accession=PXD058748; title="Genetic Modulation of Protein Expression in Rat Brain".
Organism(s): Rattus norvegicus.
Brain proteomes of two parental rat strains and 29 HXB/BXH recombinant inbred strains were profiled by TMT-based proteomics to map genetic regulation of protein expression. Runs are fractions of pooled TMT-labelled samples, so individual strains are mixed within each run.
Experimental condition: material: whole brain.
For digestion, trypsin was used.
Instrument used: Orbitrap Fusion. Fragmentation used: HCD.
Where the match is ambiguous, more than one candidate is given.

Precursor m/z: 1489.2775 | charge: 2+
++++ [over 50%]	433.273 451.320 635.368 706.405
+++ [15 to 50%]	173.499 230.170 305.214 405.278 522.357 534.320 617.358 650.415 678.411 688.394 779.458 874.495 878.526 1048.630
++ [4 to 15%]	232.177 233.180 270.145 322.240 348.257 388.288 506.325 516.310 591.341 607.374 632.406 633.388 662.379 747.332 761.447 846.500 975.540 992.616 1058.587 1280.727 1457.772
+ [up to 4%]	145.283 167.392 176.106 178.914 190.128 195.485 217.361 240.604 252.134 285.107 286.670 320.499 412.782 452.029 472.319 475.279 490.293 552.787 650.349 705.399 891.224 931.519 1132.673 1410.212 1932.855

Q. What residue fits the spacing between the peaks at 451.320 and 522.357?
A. A difference of 71.037 is observed; it matches alanine (A), residue mass 71.037.

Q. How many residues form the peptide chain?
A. It has 24 residues.

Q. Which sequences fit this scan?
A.
  (+304.21)-QTTAPATM(+15.99)STAASGTTMGLVEQAK(+304.21) 0.95

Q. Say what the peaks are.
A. int TAP-H2O at 252.134, int TAP at 270.145, cleaved tag at 305.214, a1 at 405.278, b1 at 433.273, y1 at 451.320, a2 at 506.325, b2-H2O at 516.310, y2 at 522.357, b2 at 534.320, a3 at 607.374, b3-H2O at 617.358, y3-H2O at 632.406, y3-NH3 at 633.388, b3 at 635.368, y3 at 650.415, a4 at 678.411, b4-H2O at 688.394, b4 at 706.405, y4-H2O at 761.447, y4 at 779.458, a6 at 846.500, b6 at 874.495, y5 at 878.526, b7 at 975.540, y7 at 1048.630, b8-CH4SO at 1058.587, y9 at 1280.727

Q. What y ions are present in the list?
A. y1, y2, y3, y4, y5, y7 and y9.

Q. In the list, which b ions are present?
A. b1, b2, b3, b4, b6 and b7.